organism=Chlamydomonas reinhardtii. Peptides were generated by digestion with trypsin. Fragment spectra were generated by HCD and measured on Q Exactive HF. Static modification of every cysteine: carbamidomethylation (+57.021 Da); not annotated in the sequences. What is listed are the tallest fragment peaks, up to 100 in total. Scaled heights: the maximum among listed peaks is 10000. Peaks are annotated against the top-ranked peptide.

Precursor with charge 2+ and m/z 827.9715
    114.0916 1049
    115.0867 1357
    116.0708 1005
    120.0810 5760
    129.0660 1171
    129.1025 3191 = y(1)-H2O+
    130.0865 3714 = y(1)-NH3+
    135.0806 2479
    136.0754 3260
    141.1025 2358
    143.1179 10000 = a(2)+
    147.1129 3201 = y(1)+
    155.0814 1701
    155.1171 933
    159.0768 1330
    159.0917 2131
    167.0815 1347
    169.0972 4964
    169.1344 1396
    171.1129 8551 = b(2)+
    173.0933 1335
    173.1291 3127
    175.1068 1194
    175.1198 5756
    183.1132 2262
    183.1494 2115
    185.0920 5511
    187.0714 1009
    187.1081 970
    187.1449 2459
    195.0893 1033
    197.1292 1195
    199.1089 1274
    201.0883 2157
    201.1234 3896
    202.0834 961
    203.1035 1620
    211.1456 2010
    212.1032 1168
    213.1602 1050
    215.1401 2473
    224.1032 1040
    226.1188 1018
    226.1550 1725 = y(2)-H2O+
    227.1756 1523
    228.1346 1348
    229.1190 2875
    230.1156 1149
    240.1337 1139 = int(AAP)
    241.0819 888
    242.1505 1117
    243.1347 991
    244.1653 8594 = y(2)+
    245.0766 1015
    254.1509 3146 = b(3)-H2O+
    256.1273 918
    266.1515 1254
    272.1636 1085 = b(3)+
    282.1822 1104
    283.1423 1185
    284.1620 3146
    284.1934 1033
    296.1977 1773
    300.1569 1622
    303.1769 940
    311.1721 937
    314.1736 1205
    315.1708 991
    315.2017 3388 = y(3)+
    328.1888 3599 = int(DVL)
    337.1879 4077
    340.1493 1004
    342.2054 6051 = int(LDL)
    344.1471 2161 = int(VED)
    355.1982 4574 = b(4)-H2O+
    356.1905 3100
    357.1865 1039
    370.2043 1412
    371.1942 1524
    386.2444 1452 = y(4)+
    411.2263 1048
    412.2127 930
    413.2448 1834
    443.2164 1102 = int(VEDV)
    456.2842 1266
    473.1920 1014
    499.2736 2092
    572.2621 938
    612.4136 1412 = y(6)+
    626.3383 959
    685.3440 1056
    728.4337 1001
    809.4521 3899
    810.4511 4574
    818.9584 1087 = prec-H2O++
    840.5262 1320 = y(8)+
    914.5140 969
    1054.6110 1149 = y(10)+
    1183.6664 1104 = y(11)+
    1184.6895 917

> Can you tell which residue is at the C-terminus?
It is lysine (K).

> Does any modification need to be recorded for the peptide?
No modification to report.

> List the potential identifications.
AVTTVEDVLDLLAAPK
Probability: 99%